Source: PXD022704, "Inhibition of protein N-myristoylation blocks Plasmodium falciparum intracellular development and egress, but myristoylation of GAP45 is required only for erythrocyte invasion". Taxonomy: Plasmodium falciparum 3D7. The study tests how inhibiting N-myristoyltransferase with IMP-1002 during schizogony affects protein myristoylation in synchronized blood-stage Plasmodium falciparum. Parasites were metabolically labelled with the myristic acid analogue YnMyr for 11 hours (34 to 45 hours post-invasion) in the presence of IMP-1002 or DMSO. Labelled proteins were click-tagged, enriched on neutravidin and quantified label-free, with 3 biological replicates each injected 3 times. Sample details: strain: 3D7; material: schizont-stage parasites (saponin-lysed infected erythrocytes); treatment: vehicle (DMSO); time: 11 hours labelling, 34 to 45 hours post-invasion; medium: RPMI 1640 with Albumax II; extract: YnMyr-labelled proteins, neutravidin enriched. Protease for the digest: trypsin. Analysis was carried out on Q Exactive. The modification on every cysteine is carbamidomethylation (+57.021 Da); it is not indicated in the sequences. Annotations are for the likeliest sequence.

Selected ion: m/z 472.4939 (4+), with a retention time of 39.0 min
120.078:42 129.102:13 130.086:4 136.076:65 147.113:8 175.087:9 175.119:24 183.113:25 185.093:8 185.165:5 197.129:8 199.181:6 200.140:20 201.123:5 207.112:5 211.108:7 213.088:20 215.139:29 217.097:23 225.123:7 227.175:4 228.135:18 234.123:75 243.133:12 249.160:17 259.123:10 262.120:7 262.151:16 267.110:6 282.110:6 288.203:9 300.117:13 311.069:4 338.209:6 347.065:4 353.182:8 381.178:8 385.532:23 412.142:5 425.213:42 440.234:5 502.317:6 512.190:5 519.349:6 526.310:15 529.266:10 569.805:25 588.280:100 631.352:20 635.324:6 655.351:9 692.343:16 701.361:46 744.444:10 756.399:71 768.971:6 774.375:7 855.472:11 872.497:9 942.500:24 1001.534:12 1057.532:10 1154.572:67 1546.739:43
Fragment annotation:
136.076 imm. Y
175.119 y1
200.140 a2
211.108 b2-NH3
228.135 b2
502.317 y4
512.190 int(NMHE)
569.805 y9++
631.352 y5
635.324 y10++
692.343 y11++
744.444 y6
855.472 y7-NH3
872.497 y7
1001.534 y8
1546.739 y12
Call: LNLYNMHEQIEQAKR (0.99)
PTMs: none
Calculated monoisotopic mass: 1885.9469 Da
Intensity explained: 25%
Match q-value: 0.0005
Taxon: Plasmodium falciparum
Order not fixed by the main ion series: L1-N2, Q12-K14
Further peaks fit a co-eluting peptide: NFPDSVTETHLR, charge 3, m/z 472.57; its peaks: b2 262.120, y2 288.203, y4 526.310, y5 655.351, y6 756.399, y8 942.500, y9 1057.532